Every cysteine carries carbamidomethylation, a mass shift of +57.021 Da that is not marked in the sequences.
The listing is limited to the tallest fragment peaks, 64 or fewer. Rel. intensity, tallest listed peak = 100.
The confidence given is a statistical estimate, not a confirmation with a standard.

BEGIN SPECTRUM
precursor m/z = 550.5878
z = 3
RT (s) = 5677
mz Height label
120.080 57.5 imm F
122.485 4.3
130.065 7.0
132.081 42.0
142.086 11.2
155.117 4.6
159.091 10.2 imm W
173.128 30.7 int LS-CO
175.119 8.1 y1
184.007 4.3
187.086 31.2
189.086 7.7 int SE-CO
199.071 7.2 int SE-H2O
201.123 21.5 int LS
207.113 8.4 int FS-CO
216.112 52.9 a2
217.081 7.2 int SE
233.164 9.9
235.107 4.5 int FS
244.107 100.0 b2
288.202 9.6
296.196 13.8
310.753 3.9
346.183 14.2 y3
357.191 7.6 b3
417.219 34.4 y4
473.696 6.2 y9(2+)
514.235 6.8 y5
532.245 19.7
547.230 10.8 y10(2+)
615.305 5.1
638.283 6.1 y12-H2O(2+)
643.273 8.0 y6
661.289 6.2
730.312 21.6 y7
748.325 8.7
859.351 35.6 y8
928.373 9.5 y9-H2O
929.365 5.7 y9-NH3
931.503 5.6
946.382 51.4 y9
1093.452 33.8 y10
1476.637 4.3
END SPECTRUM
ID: GWLSLFSESEN(-17.03)AGNR
Probability correct: 75%
Alternative assignments: none close

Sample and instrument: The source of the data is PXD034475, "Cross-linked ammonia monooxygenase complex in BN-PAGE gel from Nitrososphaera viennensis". The biological material was derived from Nitrososphaera viennensis EN76. The sample: strain: EN76; material: membrane protein complex (ammonia monooxygenase band); treatment: DSSO cross-linking; medium: freshwater medium with ammonium chloride and pyruvate, continuous culture; extract: DDM membrane extract, BN-PAGE band 7. The enzyme used for digestion was trypsin. Spectra were acquired by HCD fragmentation; the instrument was Q Exactive HF.